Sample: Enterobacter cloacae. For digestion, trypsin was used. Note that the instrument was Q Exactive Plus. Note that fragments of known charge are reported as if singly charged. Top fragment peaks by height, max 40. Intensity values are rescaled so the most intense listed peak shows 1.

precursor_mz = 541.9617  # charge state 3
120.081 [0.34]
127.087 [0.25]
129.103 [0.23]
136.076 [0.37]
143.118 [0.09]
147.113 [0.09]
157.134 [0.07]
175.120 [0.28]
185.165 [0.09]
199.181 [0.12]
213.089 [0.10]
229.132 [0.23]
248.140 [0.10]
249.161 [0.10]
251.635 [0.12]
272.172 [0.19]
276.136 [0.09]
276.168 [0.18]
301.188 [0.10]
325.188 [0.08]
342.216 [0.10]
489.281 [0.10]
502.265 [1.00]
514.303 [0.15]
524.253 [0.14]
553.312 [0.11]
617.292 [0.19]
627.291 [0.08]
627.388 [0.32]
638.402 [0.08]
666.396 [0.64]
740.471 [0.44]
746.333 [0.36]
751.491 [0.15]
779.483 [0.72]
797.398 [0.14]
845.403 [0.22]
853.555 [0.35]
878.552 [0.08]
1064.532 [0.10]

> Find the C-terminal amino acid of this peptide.
Arginine, written R.

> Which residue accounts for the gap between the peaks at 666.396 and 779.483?
Observed 113.087, residue mass 113.084, matched to leucine or isoleucine (L/I).

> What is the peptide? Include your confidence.
DARPLLLVEDPETR
Reliability: confident, 99%
Other possibilities: none found

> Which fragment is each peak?
y1 = 175.120, y2 = 276.168, y4 = 502.265, y4²⁺ = 251.635, y5 = 617.292, y6 = 746.333, y7 = 845.403, b5 = 553.312, b6 = 666.396, b7 = 779.483, b8 = 878.552, b6-NH3²⁺ = 325.188, a6 = 638.402, a7 = 751.491, DP internal = 213.089

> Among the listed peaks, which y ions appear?
y1, y2, y4, y5, y6 and y7.

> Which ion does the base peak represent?
The ion observed at m/z 502.265 is y4. It represents the last 4 residues (PETR), charge 1+.

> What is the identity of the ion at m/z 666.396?
The signal at m/z 666.396 corresponds to b6, namely the first 6 residues (DARPLL), charge 1+.

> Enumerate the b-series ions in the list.
b5, b6, b7 and b8.